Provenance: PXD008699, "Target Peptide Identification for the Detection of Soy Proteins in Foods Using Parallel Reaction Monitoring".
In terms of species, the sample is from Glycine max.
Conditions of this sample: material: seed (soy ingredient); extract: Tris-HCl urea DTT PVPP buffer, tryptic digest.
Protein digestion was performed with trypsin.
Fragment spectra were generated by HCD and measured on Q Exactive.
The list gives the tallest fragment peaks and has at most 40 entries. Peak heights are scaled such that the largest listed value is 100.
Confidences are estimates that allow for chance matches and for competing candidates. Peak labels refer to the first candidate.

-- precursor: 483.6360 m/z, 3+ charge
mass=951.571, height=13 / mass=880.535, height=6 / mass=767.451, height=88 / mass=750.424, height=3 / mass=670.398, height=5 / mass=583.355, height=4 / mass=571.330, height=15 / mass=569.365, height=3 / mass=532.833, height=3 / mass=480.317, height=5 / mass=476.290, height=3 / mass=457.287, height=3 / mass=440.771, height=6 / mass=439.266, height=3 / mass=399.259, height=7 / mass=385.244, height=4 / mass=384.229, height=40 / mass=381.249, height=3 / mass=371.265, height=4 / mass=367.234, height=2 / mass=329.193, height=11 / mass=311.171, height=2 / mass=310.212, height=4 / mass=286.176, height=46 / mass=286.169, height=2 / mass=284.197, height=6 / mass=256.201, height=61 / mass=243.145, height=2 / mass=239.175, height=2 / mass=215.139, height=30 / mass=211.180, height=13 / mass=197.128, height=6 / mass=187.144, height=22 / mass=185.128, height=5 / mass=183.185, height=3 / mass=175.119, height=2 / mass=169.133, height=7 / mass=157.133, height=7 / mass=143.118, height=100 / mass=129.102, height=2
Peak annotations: 175.119 (y1), 329.193 (y3), 457.287 (y4), 571.330 (y5), 286.169 (y5^2), 670.398 (y6), 767.451 (y7), 384.229 (y7^2), 880.535 (y8), 440.771 (y8^2), 951.571 (y9), 476.290 (y9^2), 532.833 (y10^2), 583.355 (y11^2), 284.197 (b2), 385.244 (b3), 569.365 (b5), 750.424 (y7-NH3), 367.234 (b3-H2O), 480.317 (b4-H2O), 143.118 (a1), 256.201 (a2), 157.133 (internal-LA-CO), 169.133 (internal-PV-CO), 185.128 (internal-LA), 187.144 (internal-IT-CO), 197.128 (internal-PV), 215.139 (internal-IT), 243.145 (internal-NK), 286.176 (internal-TLA), 310.212 (internal-IPV), 311.171 (internal-PVN), 381.249 (internal-AIPV), 399.259 (internal-ITLA), 439.266 (internal-PVNK)
Rank 1: (cam)-LITLAIPVNKPGR (medium)